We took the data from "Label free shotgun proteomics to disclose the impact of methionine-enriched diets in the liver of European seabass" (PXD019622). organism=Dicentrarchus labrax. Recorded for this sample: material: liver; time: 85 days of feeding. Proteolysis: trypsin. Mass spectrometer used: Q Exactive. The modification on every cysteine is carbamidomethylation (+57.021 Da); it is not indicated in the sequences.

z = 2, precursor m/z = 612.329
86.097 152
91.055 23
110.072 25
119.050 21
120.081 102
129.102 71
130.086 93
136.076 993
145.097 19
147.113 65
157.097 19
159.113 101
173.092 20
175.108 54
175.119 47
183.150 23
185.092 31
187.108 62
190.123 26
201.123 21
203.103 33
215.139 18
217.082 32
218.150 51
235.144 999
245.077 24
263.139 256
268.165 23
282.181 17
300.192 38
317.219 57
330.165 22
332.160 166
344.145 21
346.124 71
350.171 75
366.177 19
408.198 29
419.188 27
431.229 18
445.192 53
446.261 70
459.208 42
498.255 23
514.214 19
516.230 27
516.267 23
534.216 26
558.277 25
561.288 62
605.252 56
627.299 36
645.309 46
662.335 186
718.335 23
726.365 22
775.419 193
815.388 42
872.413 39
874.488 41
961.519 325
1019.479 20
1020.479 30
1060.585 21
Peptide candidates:
#1 YVSVITDEVAK 0.99
Molecular formula: C55H90N12O19; Share of listed intensity explained: 82%; Backbone bonds with an ion: 10 of 10; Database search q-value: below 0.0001; Source protein: Lectin, mannose-binding, 1 (lman1, A0A8C4H2J1); Species: Dicentrarchus labrax; Measured neutral mass: 1222.643 Da; Residues whose order the peaks leave open: none
Annotation: 86.097 immonium L/I | 129.102 y1-H2O+ | 130.086 y1-NH3+ | 136.076 immonium Y | 147.113 y1+ | 159.113 VS-CO internal | 187.108 VS internal | 201.123 y2-NH3+ | 215.139 IT internal | 217.082 TD internal | 218.150 y2+ | 235.144 a2+ | 245.077 DE internal | 263.139 b2+ | 300.192 y3-NH3+ | 317.219 y3+ | 330.165 ITD internal | 332.160 b3-H2O+ | 344.145 DEV internal | 346.124 TDE internal | 350.171 b3+ | 431.229 b4-H2O+ | 445.192 TDEV internal | 446.261 y4+ | 459.208 ITDE internal | 561.288 y5+ | 645.309 y6-NH3+ | 662.335 y6+ | 775.419 y7+ | 874.488 y8+ | 961.519 y9+ | 1060.585 y10+